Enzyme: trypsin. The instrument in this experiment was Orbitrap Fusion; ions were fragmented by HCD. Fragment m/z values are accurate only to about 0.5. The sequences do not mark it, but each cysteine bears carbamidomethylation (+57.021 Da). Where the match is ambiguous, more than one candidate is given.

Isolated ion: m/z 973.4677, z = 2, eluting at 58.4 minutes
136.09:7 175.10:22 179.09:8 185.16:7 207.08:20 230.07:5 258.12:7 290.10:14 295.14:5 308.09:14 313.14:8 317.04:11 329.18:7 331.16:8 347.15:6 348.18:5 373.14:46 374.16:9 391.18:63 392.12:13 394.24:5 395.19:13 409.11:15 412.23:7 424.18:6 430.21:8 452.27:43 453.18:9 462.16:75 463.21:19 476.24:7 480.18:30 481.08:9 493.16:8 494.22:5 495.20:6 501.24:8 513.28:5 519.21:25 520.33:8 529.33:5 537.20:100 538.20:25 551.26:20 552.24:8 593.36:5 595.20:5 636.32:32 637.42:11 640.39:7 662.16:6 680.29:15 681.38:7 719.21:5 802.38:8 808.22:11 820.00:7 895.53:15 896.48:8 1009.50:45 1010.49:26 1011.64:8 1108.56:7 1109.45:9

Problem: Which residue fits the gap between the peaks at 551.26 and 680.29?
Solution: The gap is 129.03, which matches glutamate (E), residue mass 129.04.

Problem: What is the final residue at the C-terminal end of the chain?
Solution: Arginine, symbol R.

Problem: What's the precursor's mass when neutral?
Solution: Applying (m/z − 1.00728) × 2 yields 1944.921 Da.

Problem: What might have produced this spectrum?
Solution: [+43.0058]-YTTAGVTTVNSQEVGGYR
Est. probability: 0.90

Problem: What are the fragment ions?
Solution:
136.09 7 Imm-Y
175.10 22 y1
179.09 8 a1
185.16 7 n/a
207.08 20 b1
230.07 5 n/a
258.12 7 n/a
290.10 14 b2-H2O
295.14 5 n/a
308.09 14 b2
313.14 8 n/a
317.04 11 n/a
329.18 7 n/a
331.16 8 n/a
347.15 6 n/a
348.18 5 n/a
373.14 46 n/a
374.16 9 n/a
391.18 63 b3-H2O
392.12 13 b3-H2O iso1
394.24 5 n/a
395.19 13 y3
409.11 15 b3
412.23 7 n/a
424.18 6 n/a
430.21 8 n/a
452.27 43 y4
453.18 9 y4 iso1
462.16 75 b4-H2O
463.21 19 b4-H2O iso1
476.24 7 n/a
480.18 30 b4
481.08 9 b4 iso1
493.16 8 n/a
494.22 5 n/a
495.20 6 n/a
501.24 8 n/a
513.28 5 n/a
519.21 25 b5-H2O
520.33 8 b5-H2O iso1
529.33 5 n/a
537.20 100 b5
538.20 25 b5 iso1
551.26 20 y5
552.24 8 y5 iso1
593.36 5 n/a
595.20 5 n/a
636.32 32 b6
637.42 11 b6 iso1
640.39 7 n/a
662.16 6 n/a
680.29 15 y6
681.38 7 y6 iso1
719.21 5 b7-H2O
802.38 8 n/a
808.22 11 n/a
820.00 7 y16^2+
895.53 15 y8
896.48 8 y8 iso1
1009.50 45 y9
1010.49 26 y9 iso1
1011.64 8 n/a
1108.56 7 y10
1109.45 9 n/a

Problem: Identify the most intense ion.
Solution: The m/z 537.20 peak is b5, meaning the first 5 residues (YTTAG), charge 1+.